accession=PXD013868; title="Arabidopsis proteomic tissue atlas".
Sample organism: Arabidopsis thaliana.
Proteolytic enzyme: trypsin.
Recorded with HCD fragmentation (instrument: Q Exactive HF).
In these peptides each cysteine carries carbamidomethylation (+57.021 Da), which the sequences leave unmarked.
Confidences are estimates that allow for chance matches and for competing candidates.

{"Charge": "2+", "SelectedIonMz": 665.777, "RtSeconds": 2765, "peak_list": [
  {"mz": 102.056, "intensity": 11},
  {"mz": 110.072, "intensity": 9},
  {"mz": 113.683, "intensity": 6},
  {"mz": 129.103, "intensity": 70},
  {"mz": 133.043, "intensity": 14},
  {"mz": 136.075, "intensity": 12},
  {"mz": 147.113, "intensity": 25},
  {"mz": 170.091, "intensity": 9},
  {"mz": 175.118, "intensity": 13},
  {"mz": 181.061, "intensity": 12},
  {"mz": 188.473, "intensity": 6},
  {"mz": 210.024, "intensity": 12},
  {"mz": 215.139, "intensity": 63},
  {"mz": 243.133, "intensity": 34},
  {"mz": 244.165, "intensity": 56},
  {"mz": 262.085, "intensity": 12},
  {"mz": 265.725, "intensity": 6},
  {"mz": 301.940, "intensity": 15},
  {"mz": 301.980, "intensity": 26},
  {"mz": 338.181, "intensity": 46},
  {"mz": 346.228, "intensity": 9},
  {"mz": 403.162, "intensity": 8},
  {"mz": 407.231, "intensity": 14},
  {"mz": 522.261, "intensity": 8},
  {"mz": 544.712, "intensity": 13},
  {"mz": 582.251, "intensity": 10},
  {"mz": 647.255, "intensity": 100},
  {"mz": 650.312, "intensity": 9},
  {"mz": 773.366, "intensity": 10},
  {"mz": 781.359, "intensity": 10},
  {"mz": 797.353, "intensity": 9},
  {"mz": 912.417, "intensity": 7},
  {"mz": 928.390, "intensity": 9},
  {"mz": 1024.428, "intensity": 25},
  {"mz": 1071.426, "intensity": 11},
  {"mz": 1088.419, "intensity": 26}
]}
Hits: {"LECM[Oxidation]MQDYPK": "60%", "LECMM[Oxidation]QDYPK": "40%"}
Annotated peaks (first sequence): 147.113 -> y1 +K | 244.165 -> y2 +P | 407.231 -> y3 +Y | 522.261 -> y4 +D | 650.312 -> y5 +Q | 781.359 -> y6 +M | 928.390 -> y7 +M[Oxidation] | 1088.419 -> y8 +C | 544.712 -> y8++ | 243.133 -> b2 +LE | 403.162 -> b3 +C | 129.103 -> y1-H2O | 215.139 -> a2 | 102.056 -> immonium E | 133.043 -> immonium C(cam) | 136.075 -> immonium Y